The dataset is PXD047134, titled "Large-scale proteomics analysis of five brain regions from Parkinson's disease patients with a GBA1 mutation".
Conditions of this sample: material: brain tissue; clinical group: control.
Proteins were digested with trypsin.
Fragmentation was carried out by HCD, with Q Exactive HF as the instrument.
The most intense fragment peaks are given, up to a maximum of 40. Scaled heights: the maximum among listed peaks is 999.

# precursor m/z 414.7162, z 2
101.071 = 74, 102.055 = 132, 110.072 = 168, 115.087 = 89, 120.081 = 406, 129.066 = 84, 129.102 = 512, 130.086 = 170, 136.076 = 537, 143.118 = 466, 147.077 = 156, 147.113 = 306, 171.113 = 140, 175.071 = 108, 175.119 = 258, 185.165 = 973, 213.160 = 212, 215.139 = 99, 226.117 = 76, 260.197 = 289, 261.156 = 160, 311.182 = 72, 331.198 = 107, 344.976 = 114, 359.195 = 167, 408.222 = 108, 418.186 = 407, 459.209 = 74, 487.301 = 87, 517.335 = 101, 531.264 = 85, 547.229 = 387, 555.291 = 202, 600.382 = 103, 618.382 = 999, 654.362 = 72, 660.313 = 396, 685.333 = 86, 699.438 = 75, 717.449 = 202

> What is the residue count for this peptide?
Residue count: 7.

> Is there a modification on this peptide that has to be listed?
No, nothing to report.

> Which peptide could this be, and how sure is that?
SSVFFNK
P(correct): 0.99
Lower-ranked matches: none close

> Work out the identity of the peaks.
y1 (147.113) | y2 (261.156) | y3 (408.222) | y4 (555.291) | y5 (654.362) | b2 (175.071) | y1-H2O (129.102) | y1-NH3 (130.086) | a2 (147.077) | imm(F) (120.081)

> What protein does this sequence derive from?
Spermatogenesis-associated protein 31G1 (SPATA31G1, Q5VYM1), residues 226 to 232; the same sequence is also encoded elsewhere (other genes: 1).

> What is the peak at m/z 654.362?
It is y5 at m/z 654.362: the last 5 residues (VFFNK), charge 1+.

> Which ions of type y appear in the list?
y1, y2, y3, y4 and y5.

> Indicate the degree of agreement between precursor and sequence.
With a calculated m/z of 414.7162, the error comes to +0.1 ppm.